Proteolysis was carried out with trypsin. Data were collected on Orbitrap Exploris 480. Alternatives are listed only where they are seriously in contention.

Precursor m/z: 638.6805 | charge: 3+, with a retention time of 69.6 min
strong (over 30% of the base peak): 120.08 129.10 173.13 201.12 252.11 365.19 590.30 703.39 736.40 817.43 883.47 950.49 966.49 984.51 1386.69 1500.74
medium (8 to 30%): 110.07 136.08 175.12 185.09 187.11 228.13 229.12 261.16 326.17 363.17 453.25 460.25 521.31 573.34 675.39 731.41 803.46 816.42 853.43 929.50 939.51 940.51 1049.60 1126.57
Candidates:
#1 GGHLPGAINITFSQFLNK 99%
Elemental formula: C88H136N24O24
Monoisotopic mass: 1913.0159 Da
Error: +2.0 ppm
Bonds covered: 10 of 17
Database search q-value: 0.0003
Precursor neutral mass: 1913.020 Da
Residues the ladder does not order: G1-H3, P5-A7, S13-Q14, F15-L16, N17-K18
Ions assigned:
mz,ion
261.16,y2
521.31,y4
736.40,y6
883.47,y7
984.51,y8
252.11,b3
365.19,b4
590.30,b7
703.39,b8
817.43,b9
129.10,y1-H2O
675.39,a8
228.13,int IN
363.17,int FSQ
453.25,int PGAIN
110.07,imm(H)
120.08,imm(F)
Likely interfering peptide: TVEEAINAC(+57.02)LNELGVER, 3+, precursor 639.65. Ions: y1 175.12, b2 201.12, y4 460.25, y5 573.34, y7 816.42, y8 929.50